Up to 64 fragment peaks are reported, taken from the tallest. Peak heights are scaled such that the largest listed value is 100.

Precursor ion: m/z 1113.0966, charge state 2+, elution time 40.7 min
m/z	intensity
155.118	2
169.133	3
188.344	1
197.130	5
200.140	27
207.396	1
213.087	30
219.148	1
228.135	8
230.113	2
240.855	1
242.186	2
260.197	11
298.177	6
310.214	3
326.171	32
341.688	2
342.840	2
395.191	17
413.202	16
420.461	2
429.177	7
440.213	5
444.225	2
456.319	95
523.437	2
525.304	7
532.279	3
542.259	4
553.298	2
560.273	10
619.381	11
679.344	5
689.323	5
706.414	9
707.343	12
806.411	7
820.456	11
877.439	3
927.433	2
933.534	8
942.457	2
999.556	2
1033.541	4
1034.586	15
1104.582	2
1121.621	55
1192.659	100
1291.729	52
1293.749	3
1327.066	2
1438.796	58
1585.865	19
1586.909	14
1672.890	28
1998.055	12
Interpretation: NLPDLSFFVASTLNSYPVLK
Est. probability: 99%
Elemental formula: C105H161N23O30
Calculated mass: 2224.1780 Da
Mass error: +0.3 ppm
Bond coverage: 15 of 19
Residues whose order the peaks leave open: N1-L2, P3-D4, P17-V18, L19-K20
Annotation: 169.133 = PV-CO internal, 197.130 = PV internal, 200.140 = a2, 213.087 = PD internal, 228.135 = b2, 242.186 = y2-H2O, 260.197 = y2, 310.214 = PVL internal, 326.171 = LPD internal, 413.202 = PDLS internal, 440.213 = b4, 456.319 = y4, 525.304 = a5, 553.298 = b5, 560.273 = PDLSF internal, 619.381 = y5, 706.414 = y6, 707.343 = PDLSFF internal, 820.456 = y7, 933.534 = y8, 1033.541 = b9, 1034.586 = y9, 1104.582 = b10, 1121.621 = y10, 1192.659 = y11, 1291.729 = y12, 1438.796 = y13, 1585.865 = y14, 1672.890 = y15, 1998.055 = y18

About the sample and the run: Experimental condition: organism: Helicobacter pylori. Digest: trypsin.